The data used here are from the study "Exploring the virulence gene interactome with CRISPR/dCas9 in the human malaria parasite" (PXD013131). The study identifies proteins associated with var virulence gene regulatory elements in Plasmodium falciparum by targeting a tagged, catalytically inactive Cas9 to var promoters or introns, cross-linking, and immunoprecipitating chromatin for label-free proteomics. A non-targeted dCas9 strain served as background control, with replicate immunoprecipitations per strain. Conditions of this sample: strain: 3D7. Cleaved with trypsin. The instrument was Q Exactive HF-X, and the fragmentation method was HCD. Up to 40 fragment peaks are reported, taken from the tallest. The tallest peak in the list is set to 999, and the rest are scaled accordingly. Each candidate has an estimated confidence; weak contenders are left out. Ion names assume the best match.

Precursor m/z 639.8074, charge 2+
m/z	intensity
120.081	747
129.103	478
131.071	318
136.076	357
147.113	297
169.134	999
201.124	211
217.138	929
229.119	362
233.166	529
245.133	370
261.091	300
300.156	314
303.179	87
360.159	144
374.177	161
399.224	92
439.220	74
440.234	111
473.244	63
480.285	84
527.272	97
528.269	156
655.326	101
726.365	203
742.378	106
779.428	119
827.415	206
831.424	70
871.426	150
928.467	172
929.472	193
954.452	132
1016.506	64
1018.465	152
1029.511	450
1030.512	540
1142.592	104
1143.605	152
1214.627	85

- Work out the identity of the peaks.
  {"147.113": "y1", "480.285": "y4", "742.378": "y6", "871.426": "y7", "1018.465": "y8", "129.103": "y1-H2O", "473.244": "b4-CH4SO", "233.166": "a2", "120.081": "immonium F", "136.076": "immonium Y"}

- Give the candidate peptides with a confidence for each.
  FLM(ox)EFDYAVK
ID confidence: 99%

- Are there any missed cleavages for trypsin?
  None.

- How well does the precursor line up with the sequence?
  Error 0.0 ppm vs. calculated m/z 639.8074.